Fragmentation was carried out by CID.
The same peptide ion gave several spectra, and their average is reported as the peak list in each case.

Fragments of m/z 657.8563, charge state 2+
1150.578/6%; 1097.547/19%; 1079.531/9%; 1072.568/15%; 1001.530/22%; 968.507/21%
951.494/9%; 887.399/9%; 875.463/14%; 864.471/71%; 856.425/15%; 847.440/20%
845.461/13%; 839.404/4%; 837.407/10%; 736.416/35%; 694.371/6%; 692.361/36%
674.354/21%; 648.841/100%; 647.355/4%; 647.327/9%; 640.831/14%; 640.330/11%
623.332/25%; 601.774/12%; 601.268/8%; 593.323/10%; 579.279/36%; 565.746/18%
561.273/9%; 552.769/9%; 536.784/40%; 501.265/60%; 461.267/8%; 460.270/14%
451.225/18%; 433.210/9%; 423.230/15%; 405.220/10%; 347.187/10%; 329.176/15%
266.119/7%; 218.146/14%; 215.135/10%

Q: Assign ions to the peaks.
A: y2 +AK (218.146); y3 +E (347.187); y4 +L (460.270); y5 +Y (623.332); y6 +I (736.416); y7 +Q (864.471); y8 +H (1001.530); y8^2 (501.265); y9 +A (1072.568); y9^2 (536.784); y10^2 +L (593.323); b4 (451.225); b5 +Q (579.279); b6 +I (692.361); b8 +YL (968.507); b9 +E (1097.547); y3-18 (329.176); y7-17 (847.440); b4-18 (433.210); b5-18 (561.273); b6-18 (674.354); b7-18 (837.407); b9-18 (1079.531); b10-18 (1150.578); a2 (215.135); a4 (423.230); prec-18^2 (648.841); int(HQ) (266.119); y4 isotope (461.267)

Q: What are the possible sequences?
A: ELAHQIYLEAK, 99%

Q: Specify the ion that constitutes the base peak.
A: m/z 648.841, ion prec-18^2, the whole peptide after loss of water.